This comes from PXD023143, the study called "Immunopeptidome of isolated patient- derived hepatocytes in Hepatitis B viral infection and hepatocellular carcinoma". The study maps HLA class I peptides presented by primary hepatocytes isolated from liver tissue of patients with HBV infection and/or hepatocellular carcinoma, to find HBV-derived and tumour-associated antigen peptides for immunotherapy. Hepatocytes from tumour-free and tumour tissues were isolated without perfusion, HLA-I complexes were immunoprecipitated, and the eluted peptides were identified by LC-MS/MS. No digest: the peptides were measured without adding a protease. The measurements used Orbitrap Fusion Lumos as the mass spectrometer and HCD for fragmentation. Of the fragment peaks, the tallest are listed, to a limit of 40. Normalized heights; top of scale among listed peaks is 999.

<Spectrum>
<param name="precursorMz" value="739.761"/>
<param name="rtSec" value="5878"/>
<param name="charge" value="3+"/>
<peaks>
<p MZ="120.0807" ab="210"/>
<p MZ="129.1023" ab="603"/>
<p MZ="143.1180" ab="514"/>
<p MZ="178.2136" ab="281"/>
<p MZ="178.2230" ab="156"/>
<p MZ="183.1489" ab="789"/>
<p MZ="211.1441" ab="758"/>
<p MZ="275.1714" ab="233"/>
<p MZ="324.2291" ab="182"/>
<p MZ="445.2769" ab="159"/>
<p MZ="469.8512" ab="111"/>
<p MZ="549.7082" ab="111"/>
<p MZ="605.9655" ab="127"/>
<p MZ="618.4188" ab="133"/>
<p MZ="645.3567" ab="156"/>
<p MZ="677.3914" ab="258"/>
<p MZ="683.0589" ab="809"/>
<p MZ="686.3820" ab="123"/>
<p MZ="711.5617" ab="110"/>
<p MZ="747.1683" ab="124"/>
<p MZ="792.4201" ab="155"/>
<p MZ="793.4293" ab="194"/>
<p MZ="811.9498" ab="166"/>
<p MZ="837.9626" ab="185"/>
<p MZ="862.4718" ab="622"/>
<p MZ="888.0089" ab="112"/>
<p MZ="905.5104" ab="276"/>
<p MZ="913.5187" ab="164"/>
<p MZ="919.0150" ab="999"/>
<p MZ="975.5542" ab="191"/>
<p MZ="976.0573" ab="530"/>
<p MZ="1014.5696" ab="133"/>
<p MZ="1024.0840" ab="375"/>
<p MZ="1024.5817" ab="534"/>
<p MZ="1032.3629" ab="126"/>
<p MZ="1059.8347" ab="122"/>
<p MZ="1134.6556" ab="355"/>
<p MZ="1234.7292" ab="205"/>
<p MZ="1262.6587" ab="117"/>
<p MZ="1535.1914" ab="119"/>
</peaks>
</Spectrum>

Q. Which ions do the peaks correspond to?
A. 275.1714: y2 | 445.2769: y4 | 645.3567: y6 | 792.4201: y7 | 905.5104: y8 | 1134.6556: y10 | 811.9498: y14 2+ | 862.4718: y15 2+ | 919.0150: y16 2+ | 975.5542: y17 2+ | 1024.0840: y18 2+ | 683.0589: y18 3+ | 129.1023: y1-H2O | 913.5187: b17-H2O 2+ | 143.1180: a2 | 324.2291: internal IPL | 120.0807: imm F | 1024.5817: y18 2+ isotope

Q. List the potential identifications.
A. GIPLLTNFQVTKLFAEAVQK
How sure: 0.99